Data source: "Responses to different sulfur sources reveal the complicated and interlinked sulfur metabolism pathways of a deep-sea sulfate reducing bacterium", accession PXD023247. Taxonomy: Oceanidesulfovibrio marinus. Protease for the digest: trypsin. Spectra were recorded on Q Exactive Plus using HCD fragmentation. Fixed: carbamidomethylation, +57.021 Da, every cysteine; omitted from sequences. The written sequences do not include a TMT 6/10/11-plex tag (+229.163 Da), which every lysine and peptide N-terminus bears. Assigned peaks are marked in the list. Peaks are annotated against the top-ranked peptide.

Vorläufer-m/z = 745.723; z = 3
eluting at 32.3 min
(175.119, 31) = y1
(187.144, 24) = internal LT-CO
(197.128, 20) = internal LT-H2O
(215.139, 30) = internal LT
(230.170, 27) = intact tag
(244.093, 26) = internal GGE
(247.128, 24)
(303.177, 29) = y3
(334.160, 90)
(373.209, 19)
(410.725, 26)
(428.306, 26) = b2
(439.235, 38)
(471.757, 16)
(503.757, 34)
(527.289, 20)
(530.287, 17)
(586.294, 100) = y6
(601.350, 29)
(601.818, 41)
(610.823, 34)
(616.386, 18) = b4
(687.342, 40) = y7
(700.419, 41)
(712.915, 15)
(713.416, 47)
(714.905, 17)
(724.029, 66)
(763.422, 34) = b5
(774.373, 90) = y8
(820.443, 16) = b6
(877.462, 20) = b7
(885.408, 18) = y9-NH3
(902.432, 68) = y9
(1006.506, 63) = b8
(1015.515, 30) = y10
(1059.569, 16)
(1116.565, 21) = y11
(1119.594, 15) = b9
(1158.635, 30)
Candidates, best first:
* VVSTM[Oxidation]GGELTLQSTPGEGAR (secure, 99%)
Modified residues: oxidation on M5
Molecular formula: C90[13C]4H160N25[15N]O34S
Matched intensity: 55%
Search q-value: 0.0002
Observed mass: 2234.147 Da
Order not shown by the fragments: V1-V2, S3-T4, P15-E17, G18-A19